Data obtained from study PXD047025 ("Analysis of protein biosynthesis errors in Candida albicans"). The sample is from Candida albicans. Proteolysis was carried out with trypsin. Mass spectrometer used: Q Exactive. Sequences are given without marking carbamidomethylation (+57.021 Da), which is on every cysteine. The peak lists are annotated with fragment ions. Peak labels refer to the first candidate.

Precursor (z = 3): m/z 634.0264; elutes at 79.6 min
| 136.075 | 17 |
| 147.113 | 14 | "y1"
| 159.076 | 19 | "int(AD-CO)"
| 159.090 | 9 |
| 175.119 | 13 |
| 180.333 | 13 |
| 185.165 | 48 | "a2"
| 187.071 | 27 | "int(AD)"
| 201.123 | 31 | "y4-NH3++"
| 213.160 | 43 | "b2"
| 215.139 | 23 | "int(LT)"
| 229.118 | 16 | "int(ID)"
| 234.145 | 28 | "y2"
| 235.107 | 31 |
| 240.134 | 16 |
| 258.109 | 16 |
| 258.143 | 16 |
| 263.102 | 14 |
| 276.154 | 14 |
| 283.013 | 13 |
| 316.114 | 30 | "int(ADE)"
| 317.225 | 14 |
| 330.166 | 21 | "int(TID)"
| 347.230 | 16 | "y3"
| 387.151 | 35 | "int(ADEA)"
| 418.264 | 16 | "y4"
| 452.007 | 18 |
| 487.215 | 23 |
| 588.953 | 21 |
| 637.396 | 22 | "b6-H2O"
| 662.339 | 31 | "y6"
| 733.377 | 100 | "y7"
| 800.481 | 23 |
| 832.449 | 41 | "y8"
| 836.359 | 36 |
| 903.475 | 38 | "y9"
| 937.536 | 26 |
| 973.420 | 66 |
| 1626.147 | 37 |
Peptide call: VLLTIDLTQAVADEAISK (confidence 0.99)
Modified residues: none
Calculated monoisotopic mass: 1899.0565 Da
Precursor error: +0.5 ppm
Explained intensity: 58%
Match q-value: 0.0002
Protein match: Nif3p (NIF3, A0A1D8PMG0)
Position in protein: 53-70
Protein's organism: Candida albicans